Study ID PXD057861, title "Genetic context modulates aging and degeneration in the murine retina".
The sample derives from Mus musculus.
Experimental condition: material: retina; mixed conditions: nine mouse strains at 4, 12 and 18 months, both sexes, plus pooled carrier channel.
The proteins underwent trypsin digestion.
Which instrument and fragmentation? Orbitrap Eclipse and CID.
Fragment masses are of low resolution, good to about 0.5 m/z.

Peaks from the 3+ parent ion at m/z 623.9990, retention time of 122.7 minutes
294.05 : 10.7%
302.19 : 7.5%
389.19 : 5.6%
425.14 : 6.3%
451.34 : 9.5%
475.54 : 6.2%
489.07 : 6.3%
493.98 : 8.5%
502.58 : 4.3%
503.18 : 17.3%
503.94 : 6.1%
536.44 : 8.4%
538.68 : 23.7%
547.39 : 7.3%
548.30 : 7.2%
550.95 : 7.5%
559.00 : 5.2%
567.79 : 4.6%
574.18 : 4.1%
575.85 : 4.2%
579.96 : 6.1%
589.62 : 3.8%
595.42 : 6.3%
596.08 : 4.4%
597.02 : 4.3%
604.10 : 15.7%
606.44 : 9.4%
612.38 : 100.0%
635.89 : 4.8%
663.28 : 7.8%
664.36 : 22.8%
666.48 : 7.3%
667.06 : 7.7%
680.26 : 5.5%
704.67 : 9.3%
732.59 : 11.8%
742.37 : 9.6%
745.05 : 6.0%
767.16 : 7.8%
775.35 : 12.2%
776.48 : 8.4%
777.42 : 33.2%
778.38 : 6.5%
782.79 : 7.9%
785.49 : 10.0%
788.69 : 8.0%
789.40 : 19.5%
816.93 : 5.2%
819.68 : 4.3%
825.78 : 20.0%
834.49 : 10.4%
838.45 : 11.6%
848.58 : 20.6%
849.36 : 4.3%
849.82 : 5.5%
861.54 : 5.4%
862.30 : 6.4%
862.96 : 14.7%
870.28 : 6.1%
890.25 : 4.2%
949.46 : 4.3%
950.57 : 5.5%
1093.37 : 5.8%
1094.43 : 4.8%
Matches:
1. (tmtpro)-RDSNEDVSDPK(tmtpro), 0.65
Fragment annotation:
  777.42 b4
  604.10 b8++ or y8++
  451.34 y1
  547.39 y7++
  778.38 b4 iso1